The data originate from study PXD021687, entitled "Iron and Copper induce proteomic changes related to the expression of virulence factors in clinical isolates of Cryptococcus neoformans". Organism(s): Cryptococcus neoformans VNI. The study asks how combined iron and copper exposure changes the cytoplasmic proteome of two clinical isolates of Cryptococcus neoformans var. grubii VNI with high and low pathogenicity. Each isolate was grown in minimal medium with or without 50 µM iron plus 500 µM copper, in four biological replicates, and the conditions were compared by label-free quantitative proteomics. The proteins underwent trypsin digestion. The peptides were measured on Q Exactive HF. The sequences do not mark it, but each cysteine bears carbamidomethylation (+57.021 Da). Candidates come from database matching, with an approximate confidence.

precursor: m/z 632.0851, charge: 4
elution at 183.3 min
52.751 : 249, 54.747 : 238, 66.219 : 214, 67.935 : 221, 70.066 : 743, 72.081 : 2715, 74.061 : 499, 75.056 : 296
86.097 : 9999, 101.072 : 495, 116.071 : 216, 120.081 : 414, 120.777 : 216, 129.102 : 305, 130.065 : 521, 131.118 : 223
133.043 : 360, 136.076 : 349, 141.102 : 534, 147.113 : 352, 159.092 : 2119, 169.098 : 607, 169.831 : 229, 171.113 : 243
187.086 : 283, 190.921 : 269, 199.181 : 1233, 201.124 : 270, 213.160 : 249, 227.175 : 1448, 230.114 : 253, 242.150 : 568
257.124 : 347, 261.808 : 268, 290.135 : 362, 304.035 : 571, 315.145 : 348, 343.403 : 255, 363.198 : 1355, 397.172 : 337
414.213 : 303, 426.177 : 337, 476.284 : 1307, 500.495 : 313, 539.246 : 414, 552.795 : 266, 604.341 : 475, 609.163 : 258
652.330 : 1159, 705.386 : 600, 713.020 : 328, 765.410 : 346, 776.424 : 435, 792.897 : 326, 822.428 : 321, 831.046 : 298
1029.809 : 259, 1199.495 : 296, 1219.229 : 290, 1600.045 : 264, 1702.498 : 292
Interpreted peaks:
ion	m/z
y3 +STR	363.198
y4 +L	476.284
y5 +Q	604.341
y6 +T	705.386
y7 +A	776.424
b2 +AP	169.098
b6	539.246
b7 +L	652.330
b8 +L	765.410
b9 +G	822.428
a2	141.102
int. LG	171.113
int. LL-28	199.181
int. LS	201.124
int. LL	227.175
int. TQ	230.114
int. LQ	242.150
int. QGA	257.124
int. GAW	315.145
int. PPSD	397.172
int. GAWV	414.213
immonium P	70.066
immonium V	72.081
immonium T	74.061
immonium L/I	86.097
immonium Q	101.072
immonium C(cam)	133.043
immonium W	159.092
Putative IDs:
1. APPSDALLGCILQGAWVATQLSTR	probable
Error: +0.2 ppm; Cleavages seen: 10 of 23; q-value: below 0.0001; Residues the ladder does not order: A1-P2, P3-A6, C10-V17, S22-R24